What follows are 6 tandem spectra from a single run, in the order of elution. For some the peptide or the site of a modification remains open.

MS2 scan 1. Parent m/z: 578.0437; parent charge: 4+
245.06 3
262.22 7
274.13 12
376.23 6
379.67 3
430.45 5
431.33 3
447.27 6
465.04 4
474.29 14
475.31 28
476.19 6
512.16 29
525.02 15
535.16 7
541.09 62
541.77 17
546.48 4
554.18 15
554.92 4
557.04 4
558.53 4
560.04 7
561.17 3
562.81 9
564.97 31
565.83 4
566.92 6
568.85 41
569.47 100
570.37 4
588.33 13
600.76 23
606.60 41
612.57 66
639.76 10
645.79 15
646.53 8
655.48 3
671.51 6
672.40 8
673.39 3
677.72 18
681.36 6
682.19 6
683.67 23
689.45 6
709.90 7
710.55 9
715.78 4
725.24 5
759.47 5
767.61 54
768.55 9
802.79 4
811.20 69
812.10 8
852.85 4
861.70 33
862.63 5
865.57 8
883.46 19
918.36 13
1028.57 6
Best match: FNNVLTSN[Deamidated]GAEITGTKDWGKR
Estimated probability: 95%
PTMs: deamidation on N8; Precursor mass error: +0.4 ppm
Ions assigned:
ion	m/z
b2-17	245.06
b2	262.22
b3	376.23
y8^2+	474.29
b4	475.31
b4 13C	476.19
y14^3+	512.16
y9^2+	525.02
y15^3+	541.09
y4	546.48
b5	588.33
y17^3+	612.57
y11^2+	645.79
b6-17 or y12-18^2+	672.40
y12^2+	681.36
y19^3+	683.67
b6	689.45
y13^2+	709.90
b14^2+	710.55
y14^2+	767.61
y15^2+	811.20
y16^2+	861.70
y17^2+	918.36

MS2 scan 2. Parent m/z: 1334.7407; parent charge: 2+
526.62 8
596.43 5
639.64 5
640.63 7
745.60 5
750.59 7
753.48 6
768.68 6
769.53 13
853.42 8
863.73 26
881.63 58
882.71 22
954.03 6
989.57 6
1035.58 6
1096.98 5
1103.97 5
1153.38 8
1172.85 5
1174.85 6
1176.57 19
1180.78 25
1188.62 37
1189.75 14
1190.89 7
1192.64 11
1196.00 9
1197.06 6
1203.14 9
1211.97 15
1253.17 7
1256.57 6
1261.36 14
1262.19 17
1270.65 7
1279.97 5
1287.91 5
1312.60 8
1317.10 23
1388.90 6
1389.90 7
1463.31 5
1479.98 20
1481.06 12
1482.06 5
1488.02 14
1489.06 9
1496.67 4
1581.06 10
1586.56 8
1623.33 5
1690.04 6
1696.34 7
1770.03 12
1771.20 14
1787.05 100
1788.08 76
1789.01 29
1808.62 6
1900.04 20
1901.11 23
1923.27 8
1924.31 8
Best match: VGKKLLEIPSDVTVTLNDNNTVAVK via the M+1 peak
Estimated probability: 85%
Lower-ranked matches: VGKKLLEIPSDVTVTLN[Deamidated]DNNTVAVK (confidence 10%)
The extra dalton could be deamidation or an isotope peak.
PTMs: none
Ions assigned for the first candidate:
ion	m/z
b5	526.62
b6	639.64
y7	745.60
b7-18	750.59
b7	768.68
b8-18	863.73
b8	881.63
b8 13C	882.71
b11	1180.78
y11	1188.62
y11 13C	1189.75
y22^2+	1192.64
b23^2+	1211.97
b24^2+	1261.36
y12-17	1270.65
b12	1279.97
y12	1287.91
y13	1388.90
b14	1479.98
b14 13C	1481.06
y14	1488.02
y14 13C	1489.06
b15	1581.06
y16	1690.04
y17-17	1770.03
y17-17 13C	1771.20
y17	1787.05
y17 13C	1788.08
y18	1900.04
y18 13C	1901.11
b18	1923.27
b18 13C	1924.31

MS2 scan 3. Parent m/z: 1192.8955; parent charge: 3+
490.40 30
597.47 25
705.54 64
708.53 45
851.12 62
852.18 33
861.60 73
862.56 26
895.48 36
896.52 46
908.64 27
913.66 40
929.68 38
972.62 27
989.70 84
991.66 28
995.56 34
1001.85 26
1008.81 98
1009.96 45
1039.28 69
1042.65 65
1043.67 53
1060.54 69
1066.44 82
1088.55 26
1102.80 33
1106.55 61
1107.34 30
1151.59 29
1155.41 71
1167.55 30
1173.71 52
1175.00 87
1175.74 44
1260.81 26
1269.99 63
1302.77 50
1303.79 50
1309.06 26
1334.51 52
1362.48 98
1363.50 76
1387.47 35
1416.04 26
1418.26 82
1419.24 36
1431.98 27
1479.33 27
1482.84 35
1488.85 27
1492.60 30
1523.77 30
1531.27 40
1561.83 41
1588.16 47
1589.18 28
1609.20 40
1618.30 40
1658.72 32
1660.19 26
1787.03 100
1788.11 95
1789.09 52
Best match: IFSDMMQGKEYDDSIDLGDIEALQGVSKFPAR via the M+1 peak
Estimated probability: 25%
Lower-ranked matches: IFSDMMQ[Deamidated]GKEYDDSIDLGDIEALQGVSKFPAR (confidence 15%)
The extra dalton could be deamidation or an isotope peak.
Ions assigned for the first candidate:
ion	m/z
y4	490.40
y6	705.54
y13^2+	708.53
y16^2+	851.12
y8	861.60
y8 13C	862.56
y17^2+ or y25^3+	908.64
y9-17	972.62
y9	989.70
y19^2+	1008.81
y20^2+	1066.44
y10	1102.80
b10	1167.55
y11	1173.71
y23-18^2+	1260.81
y23^2+	1269.99
y12	1302.77
y12 13C	1303.79
y25^2+	1362.48
y13	1416.04
y30^2+	1658.72

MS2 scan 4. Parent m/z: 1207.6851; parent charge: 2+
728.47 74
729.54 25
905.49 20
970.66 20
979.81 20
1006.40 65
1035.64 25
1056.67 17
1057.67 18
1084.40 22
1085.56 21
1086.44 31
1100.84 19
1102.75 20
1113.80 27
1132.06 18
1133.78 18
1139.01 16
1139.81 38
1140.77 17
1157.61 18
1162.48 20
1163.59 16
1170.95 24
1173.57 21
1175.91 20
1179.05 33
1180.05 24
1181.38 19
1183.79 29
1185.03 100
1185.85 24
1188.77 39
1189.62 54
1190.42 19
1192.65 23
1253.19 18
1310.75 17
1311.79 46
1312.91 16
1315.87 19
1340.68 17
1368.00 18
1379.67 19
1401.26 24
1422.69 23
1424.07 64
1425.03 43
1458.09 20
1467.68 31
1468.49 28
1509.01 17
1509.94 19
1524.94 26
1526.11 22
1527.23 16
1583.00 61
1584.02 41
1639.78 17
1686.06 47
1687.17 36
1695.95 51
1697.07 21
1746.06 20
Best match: LQFTDILGTIKNVEIPVSQLGK via the M+1 peak
Estimated probability: 98%
PTMs: none
Ions assigned:
ion	m/z
y7	728.47
y7 13C	729.54
y9	970.66
b10	1102.75
y11	1183.79
y12	1311.79
y12 13C	1312.91
y15	1583.00
y15 13C	1584.02
b15	1686.06
b15 13C	1687.17
y16	1695.95
y16 13C	1697.07

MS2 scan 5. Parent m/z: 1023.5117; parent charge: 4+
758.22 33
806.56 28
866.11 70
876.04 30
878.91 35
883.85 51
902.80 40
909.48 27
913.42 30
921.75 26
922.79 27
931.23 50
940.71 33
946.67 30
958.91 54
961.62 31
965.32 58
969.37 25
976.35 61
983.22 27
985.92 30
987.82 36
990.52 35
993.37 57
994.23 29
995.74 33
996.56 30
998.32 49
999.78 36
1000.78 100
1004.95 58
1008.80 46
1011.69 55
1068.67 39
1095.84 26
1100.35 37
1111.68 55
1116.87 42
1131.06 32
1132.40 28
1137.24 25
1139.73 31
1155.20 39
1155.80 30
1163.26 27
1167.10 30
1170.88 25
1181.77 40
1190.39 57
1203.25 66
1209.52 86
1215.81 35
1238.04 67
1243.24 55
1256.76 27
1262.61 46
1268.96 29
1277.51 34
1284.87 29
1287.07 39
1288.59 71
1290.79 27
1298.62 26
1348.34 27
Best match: AVEQAELN[Deamidated]GLNDFLTGPNAIAFSTEDVVAPAKVLN[Deamidated]DFAK
Estimated probability: 25%
Lower-ranked matches: AVEQAELN[Deamidated]GLNDFLTGPN[Deamidated]AIAFSTEDVVAPAKVLNDFAK (confidence 10%); AVEQ[Deamidated]AELNGLNDFLTGPNAIAFSTEDVVAPAKVLN[Deamidated]DFAK (confidence 5%)
Too few site-determining ions to place the modification firmly.
Ions assigned for the first candidate:
ion	m/z
b9	913.42
y20^2+	1068.67
y23^2+	1209.52
b24^2+ or y24^2+	1238.04
y12-17	1256.76
y25^2+	1288.59

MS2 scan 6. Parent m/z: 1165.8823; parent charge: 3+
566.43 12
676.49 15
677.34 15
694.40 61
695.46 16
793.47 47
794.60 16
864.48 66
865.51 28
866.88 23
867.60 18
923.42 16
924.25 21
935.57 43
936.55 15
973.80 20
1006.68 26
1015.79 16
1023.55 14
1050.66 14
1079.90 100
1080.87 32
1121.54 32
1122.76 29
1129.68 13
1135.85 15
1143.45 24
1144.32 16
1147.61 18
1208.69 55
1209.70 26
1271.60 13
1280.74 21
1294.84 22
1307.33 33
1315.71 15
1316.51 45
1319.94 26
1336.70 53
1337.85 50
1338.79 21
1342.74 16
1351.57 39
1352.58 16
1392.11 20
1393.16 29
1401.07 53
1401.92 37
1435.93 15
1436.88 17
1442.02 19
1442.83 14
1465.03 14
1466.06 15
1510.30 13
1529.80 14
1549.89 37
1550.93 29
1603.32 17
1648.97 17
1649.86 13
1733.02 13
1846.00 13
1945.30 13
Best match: LAYEINDFRDGFYQIVN[Deamidated]VQSDAAAVQEFDR via the M+1 peak
Estimated probability: 80%
Lower-ranked matches: LAYEINDFRDGFYQIVNVQ[Deamidated]SDAAAVQEFDR via the M+1 peak (confidence 5%)
Ions assigned for the first candidate:
ion	m/z
y4	566.43
a6 or y5-18	676.49
y5	694.40
y5 13C	695.46
y6	793.47
y6 13C	794.60
y7	864.48
y7 13C	865.51
b15^2+	923.42
y8	935.57
y8 13C	936.55
y9	1006.68
b18^2+	1079.90
y10	1121.54
y20^2+	1129.68
y11	1208.69
b22^2+	1280.74
b11	1294.84
b23-18^2+	1307.33
b23^2+	1316.51
y12	1336.70
y12 13C	1337.85
b24-18^2+	1342.74
b24^2+	1351.57
b25^2+	1401.07
b27^2+	1529.80
b28^2+	1603.32
b14	1733.02
b15	1846.00

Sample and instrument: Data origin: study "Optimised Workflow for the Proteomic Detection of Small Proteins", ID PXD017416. The biological source of the sample is Bacillus subtilis subsp. subtilis str. 168. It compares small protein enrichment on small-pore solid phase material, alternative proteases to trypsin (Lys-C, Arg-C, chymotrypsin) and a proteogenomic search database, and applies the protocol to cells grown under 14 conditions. The protease here was trypsin. Fragmentation type: CID. The fragment scans are low resolution (about ±0.5 m/z).